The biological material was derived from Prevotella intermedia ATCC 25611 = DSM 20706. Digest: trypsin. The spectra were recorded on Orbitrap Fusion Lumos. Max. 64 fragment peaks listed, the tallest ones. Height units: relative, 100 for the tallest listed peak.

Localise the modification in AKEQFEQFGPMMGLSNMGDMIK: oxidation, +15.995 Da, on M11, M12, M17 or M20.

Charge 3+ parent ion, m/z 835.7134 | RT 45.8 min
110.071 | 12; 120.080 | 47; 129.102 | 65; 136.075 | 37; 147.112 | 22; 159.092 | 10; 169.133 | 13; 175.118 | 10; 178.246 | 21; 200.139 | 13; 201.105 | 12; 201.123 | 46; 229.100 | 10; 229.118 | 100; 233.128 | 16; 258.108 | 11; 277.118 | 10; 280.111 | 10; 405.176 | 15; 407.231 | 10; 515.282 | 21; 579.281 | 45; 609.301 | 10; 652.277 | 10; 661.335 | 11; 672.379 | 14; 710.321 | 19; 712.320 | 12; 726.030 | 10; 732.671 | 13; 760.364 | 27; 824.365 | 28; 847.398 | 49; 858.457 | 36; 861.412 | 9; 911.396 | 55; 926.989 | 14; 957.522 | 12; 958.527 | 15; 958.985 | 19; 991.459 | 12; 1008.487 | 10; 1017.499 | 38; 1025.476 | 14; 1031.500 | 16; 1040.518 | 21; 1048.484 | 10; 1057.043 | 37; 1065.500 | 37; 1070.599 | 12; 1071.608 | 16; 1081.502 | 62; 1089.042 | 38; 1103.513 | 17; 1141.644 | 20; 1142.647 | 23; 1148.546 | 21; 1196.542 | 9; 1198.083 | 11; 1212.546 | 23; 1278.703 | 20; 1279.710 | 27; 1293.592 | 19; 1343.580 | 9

Result: site M20, AKEQFEQFGPMMGLSNMGDM[+15.9949]IK. What is seen for y3 at 407.231 and y5 at 579.281 fits M20 and does not fit M17. Evidence: y5 at 579.281, y8 at 911.396 and y10 at 1081.502. Fits M20. Does not fit M12. Take y5 at 579.281, y8 at 911.396 and y10 at 1081.502: this evidence fits M20 and not M11.

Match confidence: firm
Matched peaks: 147.112: y1 +K | 407.231: y3 +M[+15.9949]I | 579.281: y5 +GD | 710.321: y6 +M | 824.365: y7 +N | 911.396: y8 +S | 1081.502: y10 +GL | 1212.546: y11 +M | 1343.580: y12 +M | 200.139: b2 +AK | 861.412: b7 | 1008.487: b8 +F | 1065.500: b9 +G | 1293.592: b11 +PM | 129.102: y1-H2O | 515.282: y5-CH4SO | 760.364: y7-CH4SO | 847.398: y8-CH4SO | 1017.499: y10-CH4SO | 1148.546: y11-CH4SO | 991.459: b8-NH3 | 405.176: int. EQF | 120.080: Imm-F